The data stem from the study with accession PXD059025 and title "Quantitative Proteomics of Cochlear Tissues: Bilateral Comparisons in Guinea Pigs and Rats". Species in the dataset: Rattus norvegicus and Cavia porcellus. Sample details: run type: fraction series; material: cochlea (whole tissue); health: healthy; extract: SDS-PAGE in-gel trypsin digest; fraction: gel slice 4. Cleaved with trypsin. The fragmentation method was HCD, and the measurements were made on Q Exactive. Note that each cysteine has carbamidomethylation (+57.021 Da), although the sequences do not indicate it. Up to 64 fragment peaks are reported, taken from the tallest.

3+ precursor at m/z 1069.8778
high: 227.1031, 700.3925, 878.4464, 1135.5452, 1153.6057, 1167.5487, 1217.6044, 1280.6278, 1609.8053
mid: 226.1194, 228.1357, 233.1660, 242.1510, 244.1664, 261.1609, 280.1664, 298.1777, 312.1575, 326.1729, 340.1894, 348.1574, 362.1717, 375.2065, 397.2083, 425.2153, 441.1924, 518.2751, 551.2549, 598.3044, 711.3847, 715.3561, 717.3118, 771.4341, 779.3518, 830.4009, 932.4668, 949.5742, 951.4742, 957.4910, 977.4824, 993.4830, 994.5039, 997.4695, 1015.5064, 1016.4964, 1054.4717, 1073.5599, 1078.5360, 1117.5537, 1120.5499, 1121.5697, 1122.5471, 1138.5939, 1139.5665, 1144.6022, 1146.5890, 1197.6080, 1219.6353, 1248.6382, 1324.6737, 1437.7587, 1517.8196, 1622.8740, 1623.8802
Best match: DTLSSNNQHGILPLSWNIPELVNM[Oxidation]GQWK
Assignment confidence: 90%
PTMs: oxidation on M24
Elemental formula: C142H219N39O44S
Matched intensity: 19%
Cleavages seen: 6 of 27
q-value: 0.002
Protein match: Complement C3 (C3, P12387)
Residues: 177-204
Species: Cavia porcellus
Precursor neutral mass: 3206.612 Da
Identified fragments:
312.16	b3-H2O
518.28	y4
715.36	y6-CH4SO
779.35	y6
1120.55	y9
1153.61	y10-CH4SO
1167.55	b11
1217.60	y10
1280.63	b12